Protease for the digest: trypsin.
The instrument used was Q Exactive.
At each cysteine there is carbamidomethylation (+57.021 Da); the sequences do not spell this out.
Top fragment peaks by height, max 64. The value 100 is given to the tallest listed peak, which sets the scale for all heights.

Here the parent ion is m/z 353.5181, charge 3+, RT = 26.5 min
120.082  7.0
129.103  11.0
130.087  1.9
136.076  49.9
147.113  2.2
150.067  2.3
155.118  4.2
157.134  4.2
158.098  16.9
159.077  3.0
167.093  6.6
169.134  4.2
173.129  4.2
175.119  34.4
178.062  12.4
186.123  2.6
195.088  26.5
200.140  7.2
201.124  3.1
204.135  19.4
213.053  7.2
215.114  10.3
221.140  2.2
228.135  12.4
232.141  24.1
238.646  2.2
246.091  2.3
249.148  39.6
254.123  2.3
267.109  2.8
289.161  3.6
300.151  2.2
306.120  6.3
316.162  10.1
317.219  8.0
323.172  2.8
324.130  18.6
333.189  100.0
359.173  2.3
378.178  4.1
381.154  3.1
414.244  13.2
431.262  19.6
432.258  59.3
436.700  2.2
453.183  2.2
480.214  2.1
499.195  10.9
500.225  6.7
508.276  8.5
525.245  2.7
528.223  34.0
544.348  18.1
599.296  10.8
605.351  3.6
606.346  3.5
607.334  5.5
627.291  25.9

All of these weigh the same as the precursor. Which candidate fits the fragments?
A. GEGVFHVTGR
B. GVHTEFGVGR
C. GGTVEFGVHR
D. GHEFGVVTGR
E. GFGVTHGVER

Answer: D
Totals of matched b and y ions: 5 for A, 2 for B, 1 for C, 8 for D and 3 for E.

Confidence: very strong
Ion assignments:
y1 +R	175.119
y2 +G	232.141
y3 +T	333.189
y4 +V	432.258
b2 +GH	195.088
b3 +E	324.130
b5 +FG	528.223
b6 +V	627.291
y2-NH3	215.114
y3-NH3	316.162
y4-H2O	414.244
b3-H2O	306.120
a2	167.093
a5	500.225
a6	599.296
internal-TG	159.077
internal-VT-CO	173.129
internal-VT	201.124
internal-HE	267.109
immonium F	120.082